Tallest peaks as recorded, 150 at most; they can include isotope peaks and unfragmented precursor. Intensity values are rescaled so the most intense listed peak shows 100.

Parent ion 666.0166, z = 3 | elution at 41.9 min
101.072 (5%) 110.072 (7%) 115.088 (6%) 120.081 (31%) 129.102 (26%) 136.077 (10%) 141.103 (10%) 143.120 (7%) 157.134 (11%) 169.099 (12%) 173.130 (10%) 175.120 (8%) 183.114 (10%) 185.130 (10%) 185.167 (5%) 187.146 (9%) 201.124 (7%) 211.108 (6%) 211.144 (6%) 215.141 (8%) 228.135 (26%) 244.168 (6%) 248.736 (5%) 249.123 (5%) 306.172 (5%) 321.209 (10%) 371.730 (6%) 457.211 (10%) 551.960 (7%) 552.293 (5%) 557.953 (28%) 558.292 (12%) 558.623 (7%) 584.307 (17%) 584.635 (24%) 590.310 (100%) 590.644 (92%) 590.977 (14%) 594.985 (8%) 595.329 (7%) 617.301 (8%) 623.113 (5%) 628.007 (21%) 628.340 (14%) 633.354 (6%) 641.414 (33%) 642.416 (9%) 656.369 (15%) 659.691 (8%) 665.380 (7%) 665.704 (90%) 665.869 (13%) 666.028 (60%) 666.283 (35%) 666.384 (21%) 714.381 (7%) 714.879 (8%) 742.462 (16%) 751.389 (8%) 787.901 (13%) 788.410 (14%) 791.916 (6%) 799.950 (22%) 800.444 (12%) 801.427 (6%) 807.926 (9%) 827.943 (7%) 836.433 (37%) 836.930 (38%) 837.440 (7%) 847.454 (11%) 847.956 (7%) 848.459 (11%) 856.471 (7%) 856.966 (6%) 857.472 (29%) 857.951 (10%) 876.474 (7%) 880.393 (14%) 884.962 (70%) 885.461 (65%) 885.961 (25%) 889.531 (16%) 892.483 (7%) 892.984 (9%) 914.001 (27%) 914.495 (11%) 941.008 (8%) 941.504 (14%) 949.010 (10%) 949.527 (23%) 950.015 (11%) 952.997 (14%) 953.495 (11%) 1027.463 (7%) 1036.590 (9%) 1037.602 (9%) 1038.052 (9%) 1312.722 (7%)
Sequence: INPPFDEFFFTPKQLR (very high, 99%)
Calculated monoisotopic mass: 1995.0254 Da
Error: +1.3 ppm
Matched intensity: 42%
Protein: sulfate adenylyltransferase (SAMN02745219_03055, A0A1M6L4S9)
Measured neutral mass: 1995.028 Da
Residues the ladder does not order: I1-N2, E7-F8, P12-L15
Ions assigned: 101.07 is Imm-Q, 120.08 is Imm-F, 175.12 is y1+, 211.11 is b2-NH3+, 228.14 is b2+, 321.21 is y5++, 371.73 is y6++, 457.21 is int. PPFD, 590.31 is y14+++, 590.64 is y14+++ iso1, 590.98 is y14+++ iso2, 641.41 is y5+, 642.42 is y5+ iso1, 714.38 is y11++, 714.88 is y11++ iso1, 742.46 is y6+, 787.90 is y12++, 788.41 is y12++ iso1, 836.43 is y13++, 836.93 is y13++ iso1, 884.96 is y14++, 885.46 is y14++ iso1, 885.96 is y14++ iso2, 889.53 is y7+, 1036.59 is y8+, 1037.60 is y8+ iso1, 1312.72 is y10+

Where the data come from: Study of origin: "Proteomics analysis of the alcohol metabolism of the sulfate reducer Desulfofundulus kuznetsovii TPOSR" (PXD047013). The sample under study is from Desulfofundulus sp. TPOSR. Experimental condition: strain: TPOSR (DSM 110707); genome: GCF_011393055.1; material: cells; treatment: lactate (20 mM) as electron donor; time: mid-exponential phase. Proteolysis: trypsin. Instrument: Orbitrap Exploris 480 (fragmentation by HCD).